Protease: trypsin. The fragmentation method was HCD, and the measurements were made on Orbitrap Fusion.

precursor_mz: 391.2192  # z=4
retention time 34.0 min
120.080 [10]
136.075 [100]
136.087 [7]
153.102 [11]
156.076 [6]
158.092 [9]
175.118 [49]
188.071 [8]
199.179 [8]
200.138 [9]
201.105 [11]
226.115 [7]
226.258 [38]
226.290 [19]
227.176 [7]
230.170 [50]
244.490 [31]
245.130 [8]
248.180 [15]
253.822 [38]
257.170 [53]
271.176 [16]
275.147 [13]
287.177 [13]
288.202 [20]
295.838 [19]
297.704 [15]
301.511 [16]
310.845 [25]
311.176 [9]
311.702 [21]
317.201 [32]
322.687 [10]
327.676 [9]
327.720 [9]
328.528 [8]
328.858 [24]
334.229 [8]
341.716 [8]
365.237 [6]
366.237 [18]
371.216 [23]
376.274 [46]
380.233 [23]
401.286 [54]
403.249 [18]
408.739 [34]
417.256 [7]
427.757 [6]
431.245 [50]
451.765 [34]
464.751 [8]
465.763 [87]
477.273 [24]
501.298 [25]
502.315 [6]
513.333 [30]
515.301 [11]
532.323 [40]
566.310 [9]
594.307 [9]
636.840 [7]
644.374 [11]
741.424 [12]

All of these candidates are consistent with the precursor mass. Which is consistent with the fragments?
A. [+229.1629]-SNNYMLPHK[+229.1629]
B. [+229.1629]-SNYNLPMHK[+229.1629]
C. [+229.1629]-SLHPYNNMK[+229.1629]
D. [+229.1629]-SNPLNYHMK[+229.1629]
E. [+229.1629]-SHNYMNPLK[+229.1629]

Choose B, [+229.1629]-SNYNLPMHK[+229.1629].

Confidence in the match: 0.99
Fragment annotation:
| m/z | ion |
|---|---|
| 136.075 | imm(Y) |
| 257.170 | y2^2+ |
| 431.245 | b2 |
| 230.170 | tag ion |
| 376.274 | y1 |
| 317.201 | b1 |
| 513.333 | y2 |
| 371.216 | y4^2+ |
| 403.249 | a2 |
| 741.424 | y4 |
| 644.374 | y3 |
| 322.687 | y3^2+ |
| 594.307 | b3 |
| 566.310 | y7^2+ |
| 427.757 | y5^2+ |